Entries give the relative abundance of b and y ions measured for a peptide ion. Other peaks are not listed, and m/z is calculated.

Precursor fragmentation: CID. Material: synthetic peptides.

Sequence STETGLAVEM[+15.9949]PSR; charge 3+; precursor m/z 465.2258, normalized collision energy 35
(175.119, 75%) "y1"
(180.106, 12%) "y3++"
(189.087, 5%) "b2"
(253.623, 22%) "y4++"
(262.151, 3%) "y2"
(318.130, 52%) "b3"
(318.145, 52%) "y5++"
(359.204, 100%) "y3"
(367.679, 43%) "y6++"
(403.197, 44%) "y7++"
(419.177, 17%) "b4"
(476.199, 4%) "b5"
(488.250, 3%) "y9++"
(506.239, 47%) "y4"
(538.774, 7%) "y10++"
(589.283, 16%) "b6"
(603.295, 20%) "y11++"
(635.282, 56%) "y5"
(660.320, 11%) "b7"
(734.350, 9%) "y6"
(759.388, 8%) "b8"
(805.387, 1%) "y7"
(888.431, 3%) "b9"
(918.471, 2%) "y8"
(1035.466, 1%) "b10"

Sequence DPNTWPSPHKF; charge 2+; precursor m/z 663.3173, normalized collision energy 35
(213.087, 1%) "b2"
(294.181, 4%) "y2"
(308.166, 1%) "y5++"
(327.130, 1%) "b3"
(428.178, 6%) "b4"
(431.240, 2%) "y3"
(449.732, 1%) "y7++"
(500.256, 1%) "y8++"
(528.293, 8%) "y4"
(557.277, 4%) "y9++"
(580.778, 12%) "b10++"
(605.804, 100%) "y10++"
(614.257, 12%) "b5"
(615.325, 6%) "y5"
(711.310, 1%) "b6"
(712.378, 37%) "y6"
(798.342, 3%) "b7"
(895.394, 1%) "b8"
(898.457, 12%) "y7"
(999.505, 5%) "y8"
(1032.453, 6%) "b9"
(1113.548, 1%) "y9"
(1160.548, 1%) "b10"
(1210.600, 1%) "y10"

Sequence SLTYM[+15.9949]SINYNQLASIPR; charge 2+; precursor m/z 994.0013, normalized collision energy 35
(302.171, 2%) "b3"
(385.256, 12%) "y3"
(472.288, 43%) "y4"
(531.291, 3%) "y9++"
(543.325, 35%) "y5"
(588.312, 28%) "y10++"
(612.270, 4%) "b5"
(656.409, 20%) "y6"
(688.370, 3%) "y12++"
(699.302, 4%) "b6"
(761.888, 6%) "y13++"
(784.468, 21%) "y7"
(812.386, 9%) "b7"
(843.419, 27%) "y14++"
(893.943, 13%) "y15++"
(898.510, 39%) "y8"
(926.429, 22%) "b8"
(950.485, 24%) "y16++"
(1061.574, 32%) "y9"
(1089.492, 11%) "b9"
(1175.617, 100%) "y10"
(1203.535, 8%) "b10"
(1288.701, 10%) "y11"
(1331.594, 8%) "b11"
(1375.733, 34%) "y12"
(1444.678, 19%) "b12"
(1515.715, 23%) "b13"
(1522.768, 11%) "y13"
(1602.747, 9%) "b14"
(1715.831, 41%) "b15"
(1786.879, 2%) "y15"
(1812.884, 10%) "b16"

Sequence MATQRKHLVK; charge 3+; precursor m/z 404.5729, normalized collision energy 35
(147.113, 16%) "y1"
(180.136, 2%) "y3++"
(203.085, 19%) "b2"
(246.181, 5%) "y2"
(248.666, 21%) "y4++"
(294.650, 3%) "b5++"
(304.133, 11%) "b3"
(312.713, 17%) "y5++"
(359.265, 31%) "y3"
(454.793, 7%) "y7++"
(483.769, 18%) "b8++"
(505.317, 82%) "y8++"
(533.303, 98%) "b9++"
(540.835, 100%) "y9++"
(716.387, 6%) "b6"